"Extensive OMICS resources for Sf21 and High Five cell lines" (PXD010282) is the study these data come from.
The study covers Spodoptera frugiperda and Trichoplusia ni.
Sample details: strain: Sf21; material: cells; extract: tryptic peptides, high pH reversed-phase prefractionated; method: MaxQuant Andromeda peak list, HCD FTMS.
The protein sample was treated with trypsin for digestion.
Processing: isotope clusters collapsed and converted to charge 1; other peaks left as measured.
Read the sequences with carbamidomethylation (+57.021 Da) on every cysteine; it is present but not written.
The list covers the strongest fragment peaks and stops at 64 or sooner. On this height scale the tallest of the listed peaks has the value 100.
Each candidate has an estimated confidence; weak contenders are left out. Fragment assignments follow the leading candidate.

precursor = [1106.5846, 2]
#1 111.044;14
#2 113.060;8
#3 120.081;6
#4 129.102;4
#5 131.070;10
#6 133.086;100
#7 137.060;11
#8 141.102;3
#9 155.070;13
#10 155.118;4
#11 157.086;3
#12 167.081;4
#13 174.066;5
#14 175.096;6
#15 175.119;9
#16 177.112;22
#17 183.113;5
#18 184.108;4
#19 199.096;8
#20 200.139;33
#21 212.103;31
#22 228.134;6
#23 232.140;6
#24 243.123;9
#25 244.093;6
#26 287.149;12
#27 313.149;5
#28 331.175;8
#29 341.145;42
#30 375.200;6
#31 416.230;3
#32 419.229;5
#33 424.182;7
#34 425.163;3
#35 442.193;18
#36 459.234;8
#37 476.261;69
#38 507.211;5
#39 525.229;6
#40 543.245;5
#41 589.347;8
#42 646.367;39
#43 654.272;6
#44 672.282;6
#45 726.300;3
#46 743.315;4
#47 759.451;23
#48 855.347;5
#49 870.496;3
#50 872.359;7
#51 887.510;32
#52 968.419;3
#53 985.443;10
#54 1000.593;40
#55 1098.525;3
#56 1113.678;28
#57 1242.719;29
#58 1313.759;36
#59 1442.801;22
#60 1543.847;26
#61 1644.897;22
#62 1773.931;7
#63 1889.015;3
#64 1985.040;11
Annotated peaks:
175.119  y1
232.140  y2
476.261  y4
589.347  y5
646.367  y6
759.451  y7
887.510  y8
1000.593  y9
1113.678  y10
1242.719  y11
1313.759  y12
1442.801  y13
1543.847  y14
1644.897  y15
1773.931  y16
1985.040  y18
228.134  b2
459.234  y4-NH3
200.139  a2
184.108  int. PN-CO
212.103  int. PN
244.093  int. NE
341.145  int. PNE
442.193  int. PNET
543.245  int. PNETT
672.282  int. PNETTE
120.081  immonium F
Best match: NIPNETTEAEIIQLGLPFGR
P(correct): 99%
Modifications: none
Molecular formula: C98H158N26O32
Theoretical neutral mass: 2211.1535 Da
Precursor mass error: +0.5 ppm
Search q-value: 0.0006
Measured neutral mass: 2211.155 Da
Order not fixed by the main ion series: N1-I2, P3-N4, P17-F18